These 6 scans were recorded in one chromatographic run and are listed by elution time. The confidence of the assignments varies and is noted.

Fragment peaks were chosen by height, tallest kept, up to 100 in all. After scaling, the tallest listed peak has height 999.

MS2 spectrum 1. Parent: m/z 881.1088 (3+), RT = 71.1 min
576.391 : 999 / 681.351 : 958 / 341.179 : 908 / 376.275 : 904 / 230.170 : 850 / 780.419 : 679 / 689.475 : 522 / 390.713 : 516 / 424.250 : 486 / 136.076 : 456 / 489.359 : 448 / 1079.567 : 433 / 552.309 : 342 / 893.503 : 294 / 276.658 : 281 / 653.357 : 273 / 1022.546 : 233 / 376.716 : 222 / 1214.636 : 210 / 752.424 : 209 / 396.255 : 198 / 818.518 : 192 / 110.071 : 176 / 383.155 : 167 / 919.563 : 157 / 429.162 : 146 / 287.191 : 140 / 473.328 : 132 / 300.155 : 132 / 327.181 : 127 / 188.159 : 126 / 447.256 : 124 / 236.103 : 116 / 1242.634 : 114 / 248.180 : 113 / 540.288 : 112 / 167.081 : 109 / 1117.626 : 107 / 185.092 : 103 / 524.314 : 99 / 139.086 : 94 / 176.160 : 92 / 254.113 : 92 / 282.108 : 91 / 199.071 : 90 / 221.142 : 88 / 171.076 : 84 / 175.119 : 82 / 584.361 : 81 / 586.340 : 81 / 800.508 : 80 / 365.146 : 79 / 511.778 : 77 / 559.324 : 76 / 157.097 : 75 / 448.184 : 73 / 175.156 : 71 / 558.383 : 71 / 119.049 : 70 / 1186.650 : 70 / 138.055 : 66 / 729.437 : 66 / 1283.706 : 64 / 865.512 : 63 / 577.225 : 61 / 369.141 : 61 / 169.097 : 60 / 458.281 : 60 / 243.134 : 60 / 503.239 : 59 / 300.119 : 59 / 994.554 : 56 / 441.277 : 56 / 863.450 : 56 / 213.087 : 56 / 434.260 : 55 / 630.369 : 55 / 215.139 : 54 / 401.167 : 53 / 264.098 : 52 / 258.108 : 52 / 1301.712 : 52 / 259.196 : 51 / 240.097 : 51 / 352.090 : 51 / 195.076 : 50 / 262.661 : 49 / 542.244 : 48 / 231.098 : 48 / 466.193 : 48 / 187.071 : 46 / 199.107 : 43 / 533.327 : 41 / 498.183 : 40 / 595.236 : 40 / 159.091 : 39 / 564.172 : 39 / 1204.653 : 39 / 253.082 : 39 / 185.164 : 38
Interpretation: (+229.16)-GHQEVLEGYPSS(+79.97)ETELSLK(+229.16) (confidence 0.70); (+229.16)-GHQEVLEGYPS(+79.97)SETELSLK(+229.16) (confidence 0.30)
The site of the modification is ambiguous.
Explained peaks (top candidate):
  110.071 immonium H
  136.076 immonium Y
  157.097 internal-PS-CO
  167.081 internal-PS-H2O
  185.092 internal-PS
  187.071 internal-EG
  213.087 internal-ET-H2O
  215.139 internal-LE-CO
  230.170 intact tag
  231.098 internal-ET
  240.097 internal-QE-H2O
  243.134 internal-LE
  258.108 internal-QE
  259.196 a1
  276.658 b3²⁺
  287.191 b1
  300.155 internal-LEG
  341.179 b4²⁺
  352.090 internal-PSS(+79.97)
  376.275 y1
  390.713 b5²⁺
  396.255 a2
  424.250 b2
  447.256 b6²⁺
  489.359 y2
  511.778 b7²⁺
  524.314 a3
  540.288 b8²⁺
  552.309 b3
  558.383 y3-H2O
  576.391 y3
  653.357 a4
  681.351 b4
  689.475 y4
  752.424 a5
  780.419 b5
  800.508 y5-H2O
  818.518 y5
  865.512 a6
  893.503 b6
  919.563 y6
  994.554 a7
  1022.546 b7
  1079.567 b8
  1117.626 y8-H3PO4
  1204.653 y9-H3PO4
  1214.636 a9
  1242.634 b9
  1301.712 y10-H3PO4

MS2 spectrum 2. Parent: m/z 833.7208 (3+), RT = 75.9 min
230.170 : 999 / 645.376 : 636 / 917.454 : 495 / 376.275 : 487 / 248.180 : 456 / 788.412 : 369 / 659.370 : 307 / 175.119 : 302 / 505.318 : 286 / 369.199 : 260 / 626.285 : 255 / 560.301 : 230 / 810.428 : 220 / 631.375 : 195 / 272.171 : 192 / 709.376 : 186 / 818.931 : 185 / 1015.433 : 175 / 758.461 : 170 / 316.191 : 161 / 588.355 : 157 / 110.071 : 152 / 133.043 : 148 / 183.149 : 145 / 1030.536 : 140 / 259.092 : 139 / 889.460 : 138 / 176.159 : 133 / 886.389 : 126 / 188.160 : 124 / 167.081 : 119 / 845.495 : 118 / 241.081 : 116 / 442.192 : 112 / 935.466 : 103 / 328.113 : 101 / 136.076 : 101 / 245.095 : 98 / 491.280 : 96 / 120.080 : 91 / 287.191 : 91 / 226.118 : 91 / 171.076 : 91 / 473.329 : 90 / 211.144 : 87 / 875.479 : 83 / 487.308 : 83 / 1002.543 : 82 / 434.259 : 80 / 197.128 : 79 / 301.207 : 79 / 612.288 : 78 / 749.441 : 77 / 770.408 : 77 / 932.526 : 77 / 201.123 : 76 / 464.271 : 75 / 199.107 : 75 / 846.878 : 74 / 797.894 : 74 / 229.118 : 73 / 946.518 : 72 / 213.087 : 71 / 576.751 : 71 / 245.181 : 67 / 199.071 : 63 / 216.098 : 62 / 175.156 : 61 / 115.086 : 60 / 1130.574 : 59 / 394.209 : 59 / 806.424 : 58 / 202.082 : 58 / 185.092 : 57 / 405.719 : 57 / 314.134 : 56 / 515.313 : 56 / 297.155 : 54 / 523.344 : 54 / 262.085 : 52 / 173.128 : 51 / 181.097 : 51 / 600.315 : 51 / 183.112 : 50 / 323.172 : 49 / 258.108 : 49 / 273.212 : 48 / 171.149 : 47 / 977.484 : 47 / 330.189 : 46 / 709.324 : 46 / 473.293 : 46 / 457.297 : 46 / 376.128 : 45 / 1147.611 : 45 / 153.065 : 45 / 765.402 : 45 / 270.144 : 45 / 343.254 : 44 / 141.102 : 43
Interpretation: (+229.16)-GFGS(+79.97)VEELC(+57.02)TNSSLGM(+15.99)EK(+229.16) (confidence 0.99)
Explained peaks:
  120.080 immonium F
  133.043 immonium C(cam)
  230.170 intact tag
  287.191 b1
  376.128 internal-C(+57.02)TN
  376.275 y1
  434.259 b2
  487.308 y2-H2O
  491.280 b3
  505.318 y2
  560.301 b4-H3PO4
  588.355 y3-CH4SO
  645.376 y4-CH4SO
  659.370 b5-H3PO4
  709.376 y4
  758.461 y5-CH4SO
  788.412 b6-H3PO4
  845.495 y6-CH4SO
  886.389 b6
  917.454 b7-H3PO4
  932.526 y7-CH4SO
  1015.433 b7
  1030.536 b8-H3PO4
  1147.611 y9-CH4SO

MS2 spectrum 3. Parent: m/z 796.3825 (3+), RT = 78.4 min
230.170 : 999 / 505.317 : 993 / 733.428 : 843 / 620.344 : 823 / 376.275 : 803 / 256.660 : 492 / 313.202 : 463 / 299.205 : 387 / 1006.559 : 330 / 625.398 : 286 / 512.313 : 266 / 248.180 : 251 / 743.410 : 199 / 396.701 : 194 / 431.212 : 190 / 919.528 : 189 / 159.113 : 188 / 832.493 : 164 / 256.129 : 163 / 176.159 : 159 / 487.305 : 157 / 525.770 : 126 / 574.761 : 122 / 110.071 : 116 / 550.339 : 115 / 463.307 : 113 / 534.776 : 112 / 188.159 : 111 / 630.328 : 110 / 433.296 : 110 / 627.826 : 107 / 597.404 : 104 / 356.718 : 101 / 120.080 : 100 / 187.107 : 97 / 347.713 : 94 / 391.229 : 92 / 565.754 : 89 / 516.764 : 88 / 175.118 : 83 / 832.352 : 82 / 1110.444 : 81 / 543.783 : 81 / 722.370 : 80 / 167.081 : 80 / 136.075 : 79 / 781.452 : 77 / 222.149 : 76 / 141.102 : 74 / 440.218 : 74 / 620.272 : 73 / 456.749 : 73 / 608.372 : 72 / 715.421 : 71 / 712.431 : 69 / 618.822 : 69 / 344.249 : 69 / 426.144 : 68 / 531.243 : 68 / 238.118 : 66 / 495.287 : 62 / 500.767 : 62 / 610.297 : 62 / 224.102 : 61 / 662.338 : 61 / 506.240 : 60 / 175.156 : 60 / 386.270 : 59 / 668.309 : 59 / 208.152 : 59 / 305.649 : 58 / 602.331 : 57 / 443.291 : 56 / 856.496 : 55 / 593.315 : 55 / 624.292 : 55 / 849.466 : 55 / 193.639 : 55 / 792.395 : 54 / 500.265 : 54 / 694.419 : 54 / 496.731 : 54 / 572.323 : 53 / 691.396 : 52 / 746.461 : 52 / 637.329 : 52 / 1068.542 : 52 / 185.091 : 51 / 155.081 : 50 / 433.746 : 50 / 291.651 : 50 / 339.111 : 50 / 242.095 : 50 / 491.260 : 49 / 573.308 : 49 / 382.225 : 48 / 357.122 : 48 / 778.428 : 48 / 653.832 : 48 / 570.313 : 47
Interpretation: (+229.16)-RGS(+79.97)ISS(+79.97)MSSVSSVLDEK(+229.16) (confidence 0.55); (+229.16)-RGS(+79.97)IS(+79.97)SMSSVSSVLDEK(+229.16) (confidence 0.35)
The site of the modification is ambiguous.
Explained peaks (top candidate):
  159.113 internal-SV-CO
  187.107 internal-SV
  193.639 b1²⁺
  222.149 b2²⁺
  230.170 intact tag
  256.660 b3-H3PO4²⁺
  305.649 b3²⁺
  313.202 b4-H3PO4²⁺
  356.718 b5-H3PO4²⁺
  376.275 y1
  386.270 b1
  396.701 b5-H2O²⁺
  440.218 b6-H3PO4²⁺
  443.291 b2
  487.305 y2-H2O
  505.317 y2
  512.313 b3-H3PO4
  602.331 y3-H2O
  620.344 y3
  625.398 b4-H3PO4
  712.431 b5-H3PO4
  715.421 y4-H2O
  733.428 y4
  792.395 b5-H2O
  832.493 y5
  919.528 y6
  1006.559 y7

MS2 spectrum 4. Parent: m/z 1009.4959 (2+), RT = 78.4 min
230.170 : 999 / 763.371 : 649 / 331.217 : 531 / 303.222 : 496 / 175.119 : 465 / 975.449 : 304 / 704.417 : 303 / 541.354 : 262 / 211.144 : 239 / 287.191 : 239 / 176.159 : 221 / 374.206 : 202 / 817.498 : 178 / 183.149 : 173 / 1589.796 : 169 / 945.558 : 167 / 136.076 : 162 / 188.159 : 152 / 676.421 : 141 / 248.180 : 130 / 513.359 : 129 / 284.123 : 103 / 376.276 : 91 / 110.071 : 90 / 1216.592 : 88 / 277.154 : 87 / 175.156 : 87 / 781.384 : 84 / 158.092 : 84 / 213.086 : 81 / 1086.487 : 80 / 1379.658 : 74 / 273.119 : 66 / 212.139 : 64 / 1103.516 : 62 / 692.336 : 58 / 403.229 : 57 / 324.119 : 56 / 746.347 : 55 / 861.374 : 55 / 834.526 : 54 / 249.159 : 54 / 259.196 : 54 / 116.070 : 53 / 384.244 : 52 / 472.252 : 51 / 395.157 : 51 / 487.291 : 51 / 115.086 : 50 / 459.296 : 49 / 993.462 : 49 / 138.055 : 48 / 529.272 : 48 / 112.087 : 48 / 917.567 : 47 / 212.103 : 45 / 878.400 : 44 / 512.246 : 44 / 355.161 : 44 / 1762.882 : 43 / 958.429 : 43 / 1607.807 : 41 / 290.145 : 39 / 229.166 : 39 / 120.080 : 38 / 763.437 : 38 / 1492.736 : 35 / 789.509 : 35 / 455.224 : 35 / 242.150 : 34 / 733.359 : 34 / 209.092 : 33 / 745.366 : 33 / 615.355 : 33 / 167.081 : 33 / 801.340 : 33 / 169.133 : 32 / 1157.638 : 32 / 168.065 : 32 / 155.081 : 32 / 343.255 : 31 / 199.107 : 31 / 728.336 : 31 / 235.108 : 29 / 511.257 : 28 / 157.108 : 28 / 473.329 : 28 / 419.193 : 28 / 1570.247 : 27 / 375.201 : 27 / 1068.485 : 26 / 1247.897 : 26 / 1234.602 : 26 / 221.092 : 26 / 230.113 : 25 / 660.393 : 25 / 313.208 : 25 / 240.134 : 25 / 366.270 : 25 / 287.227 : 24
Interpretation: (+229.16)-TPLYLQPDAYGS(+79.97)LDR (confidence 0.99)
Explained peaks:
  112.087 immonium R-NH3
  136.076 immonium Y
  157.108 y1-H2O
  158.092 y1-NH3
  175.119 y1
  183.149 internal-PL-CO
  211.144 internal-PL
  213.086 internal-PD
  221.092 internal-YG
  230.170 intact tag
  235.108 internal-AY
  242.150 internal-LQ
  249.159 internal-LY-CO
  273.119 y2-NH3
  277.154 internal-LY
  284.123 internal-PDA
  290.145 y2
  303.222 a1
  331.217 b1
  374.206 internal-PLY
  403.229 y3
  472.252 y4-H3PO4
  487.291 internal-PLYL
  513.359 a3
  529.272 y5-H3PO4
  541.354 b3
  676.421 a4
  692.336 y6-H3PO4
  704.417 b4
  763.371 y7-H3PO4
  789.509 a5
  817.498 b5
  878.400 y8-H3PO4
  917.567 a6
  945.558 b6
  975.449 y9-H3PO4
  1103.516 y10-H3PO4
  1157.638 b8
  1216.592 y11-H3PO4
  1379.658 y12-H3PO4
  1492.736 y13-H3PO4
  1589.796 y14-H3PO4

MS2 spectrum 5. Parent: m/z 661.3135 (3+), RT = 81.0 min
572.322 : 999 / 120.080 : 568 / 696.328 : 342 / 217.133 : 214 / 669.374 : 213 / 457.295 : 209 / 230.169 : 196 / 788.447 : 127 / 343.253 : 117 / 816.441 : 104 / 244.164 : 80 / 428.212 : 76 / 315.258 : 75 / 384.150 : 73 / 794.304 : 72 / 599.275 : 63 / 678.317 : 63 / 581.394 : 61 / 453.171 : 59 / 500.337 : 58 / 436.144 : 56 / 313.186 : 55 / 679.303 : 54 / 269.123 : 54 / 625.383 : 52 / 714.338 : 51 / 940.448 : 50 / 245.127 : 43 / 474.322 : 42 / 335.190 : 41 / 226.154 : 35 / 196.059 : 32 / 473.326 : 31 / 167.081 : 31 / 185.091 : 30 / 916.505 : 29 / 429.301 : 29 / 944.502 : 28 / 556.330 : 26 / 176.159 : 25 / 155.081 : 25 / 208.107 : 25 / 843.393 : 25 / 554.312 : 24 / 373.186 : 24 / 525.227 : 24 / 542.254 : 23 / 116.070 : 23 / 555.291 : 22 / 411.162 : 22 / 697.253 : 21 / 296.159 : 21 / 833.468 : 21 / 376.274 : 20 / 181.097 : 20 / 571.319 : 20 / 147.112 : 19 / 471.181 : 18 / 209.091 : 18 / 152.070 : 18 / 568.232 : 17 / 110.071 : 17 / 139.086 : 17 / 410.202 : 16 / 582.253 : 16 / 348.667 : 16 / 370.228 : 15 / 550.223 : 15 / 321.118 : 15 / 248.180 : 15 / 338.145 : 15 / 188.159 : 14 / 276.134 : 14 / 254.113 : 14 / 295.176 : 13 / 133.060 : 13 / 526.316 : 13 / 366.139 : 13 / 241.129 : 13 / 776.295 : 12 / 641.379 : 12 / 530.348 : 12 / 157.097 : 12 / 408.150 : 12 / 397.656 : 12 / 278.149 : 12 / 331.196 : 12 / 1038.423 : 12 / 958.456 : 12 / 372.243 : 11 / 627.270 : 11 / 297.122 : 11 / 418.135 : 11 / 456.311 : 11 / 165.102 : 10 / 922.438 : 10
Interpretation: (+229.16)-ET(+79.97)RSVMNTS(+79.97)NPK(+229.16) (confidence 0.35); (+229.16)-ET(+79.97)RSVMNT(+79.97)SNPK(+229.16) (confidence 0.25); (+229.16)-ET(+79.97)RS(+79.97)VMNTSNPK(+229.16) (confidence 0.15)
The site of the modification is ambiguous.
Explained peaks (top candidate):
  230.169 intact tag
  348.667 b3²⁺
  376.274 y1
  428.212 y5²⁺
  473.326 y2
  678.317 b3-H2O
  679.303 b3-NH3
  696.328 b3

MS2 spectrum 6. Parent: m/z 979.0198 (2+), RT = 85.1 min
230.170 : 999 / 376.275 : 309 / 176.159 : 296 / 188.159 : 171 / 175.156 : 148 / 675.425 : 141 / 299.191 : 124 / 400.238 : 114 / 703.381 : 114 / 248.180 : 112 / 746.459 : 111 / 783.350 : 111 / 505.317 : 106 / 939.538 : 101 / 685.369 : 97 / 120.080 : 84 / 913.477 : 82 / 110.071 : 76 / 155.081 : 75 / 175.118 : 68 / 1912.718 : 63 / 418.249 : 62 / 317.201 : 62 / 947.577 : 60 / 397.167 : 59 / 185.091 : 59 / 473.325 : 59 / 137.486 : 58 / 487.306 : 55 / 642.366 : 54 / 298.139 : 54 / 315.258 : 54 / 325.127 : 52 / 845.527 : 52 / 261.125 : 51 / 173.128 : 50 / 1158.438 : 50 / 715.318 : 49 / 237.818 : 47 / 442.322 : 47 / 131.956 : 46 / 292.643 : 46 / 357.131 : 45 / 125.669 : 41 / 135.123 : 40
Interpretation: (+229.16)-S(+79.97)TLGDLDTVAGLEK(+229.16) (confidence 0.75); (+229.16)-ST(+79.97)LGDLDTVAGLEK(+229.16) (confidence 0.15); (+229.16)-STLGDLDT(+79.97)VAGLEK(+229.16) (confidence 0.10)
The site of the modification is ambiguous.
Explained peaks (top candidate):
  230.170 intact tag
  376.275 y1
  397.167 b1
  400.238 b2-H3PO4
  487.306 y2-H2O
  505.317 y2
  675.425 y4
  685.369 b5-H3PO4
  746.459 y5
  783.350 b5
  845.527 y6
  913.477 b7-H3PO4

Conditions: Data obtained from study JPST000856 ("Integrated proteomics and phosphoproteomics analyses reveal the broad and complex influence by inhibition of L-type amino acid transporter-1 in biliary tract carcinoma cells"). Species of origin: Homo sapiens. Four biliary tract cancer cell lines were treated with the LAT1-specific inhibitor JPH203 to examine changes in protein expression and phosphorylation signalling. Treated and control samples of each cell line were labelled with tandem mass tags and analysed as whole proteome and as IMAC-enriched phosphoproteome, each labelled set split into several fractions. Recorded for this sample: strain: KKU-100; material: biliary tract cancer cells; extract: IMAC phosphopeptide enrichment. Protease: trypsin. Mass spectrometer used: Q Exactive.